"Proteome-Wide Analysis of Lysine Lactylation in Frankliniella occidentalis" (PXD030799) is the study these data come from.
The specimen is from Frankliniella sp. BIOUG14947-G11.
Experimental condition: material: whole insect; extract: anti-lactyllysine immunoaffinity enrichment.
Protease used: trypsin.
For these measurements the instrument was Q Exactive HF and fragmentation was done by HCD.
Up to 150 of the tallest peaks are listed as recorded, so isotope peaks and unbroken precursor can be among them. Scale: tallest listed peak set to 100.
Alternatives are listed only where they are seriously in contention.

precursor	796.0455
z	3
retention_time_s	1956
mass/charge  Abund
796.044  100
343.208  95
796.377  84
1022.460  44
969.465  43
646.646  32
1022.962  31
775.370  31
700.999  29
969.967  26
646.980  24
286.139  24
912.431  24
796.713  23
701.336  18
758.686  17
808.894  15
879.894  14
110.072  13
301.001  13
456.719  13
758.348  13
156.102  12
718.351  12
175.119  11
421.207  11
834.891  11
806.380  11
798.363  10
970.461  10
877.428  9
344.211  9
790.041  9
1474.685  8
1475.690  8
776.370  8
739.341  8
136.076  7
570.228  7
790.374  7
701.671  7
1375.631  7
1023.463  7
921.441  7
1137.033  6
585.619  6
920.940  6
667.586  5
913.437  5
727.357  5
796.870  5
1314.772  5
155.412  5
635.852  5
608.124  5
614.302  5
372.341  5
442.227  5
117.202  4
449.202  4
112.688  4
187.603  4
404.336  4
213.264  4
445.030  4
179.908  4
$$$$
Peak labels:
- immonium H, 110.072
- immonium Y, 136.076
- y1, 175.119
- b3, 286.139
- y3, 343.208
- y3 13C, 344.211
- a4, 421.207
- b4, 449.202
- y8 2+, 456.719
- y17 3+, 700.999
- y17 3+ 13C, 701.336
- y17 3+ 13C2, 701.671
- y6, 718.351
- y12 2+, 727.357
- y18 3+, 739.341
- y7-NH3, 758.348
- y7, 775.370
- y7 13C, 776.370
- parent-H2O 3+, 790.041
- parent-H2O 3+ 13C, 790.374
- parent 3+, 796.044
- parent 3+ 13C, 796.377
- parent 3+ 13C2, 796.713
- b13 2+, 806.380
- y13 2+, 808.894
- b14 2+, 834.891
- y14 2+, 877.428
- y8, 912.431
- y8 13C, 913.437
- y15 2+, 920.940
- y15 2+ 13C, 921.441
- y16 2+, 969.465
- y16 2+ 13C, 969.967
- y16 2+ 13C2, 970.461
- b17 2+, 1022.460
- b17 2+ 13C, 1022.962
- b17 2+ 13C2, 1023.463
- b11, 1375.631
- b12, 1474.685
- b12 13C, 1475.690
Peptide call: IGDYPSHYNQK[Lactyl]VHGPYDPAR [85%] or another sequence or form [15%]
Modifications: lactylation on K11; Elemental formula: C107H152N30O33; Mass error: +0.4 ppm; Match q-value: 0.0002; Protein match: ATP synthase subunit f, mitochondrial (LOC113205633, A0A9C6X6F7); Location: 10-29; Order taken from the database: I1-G2, N9-K11, P15-D17, P18-A19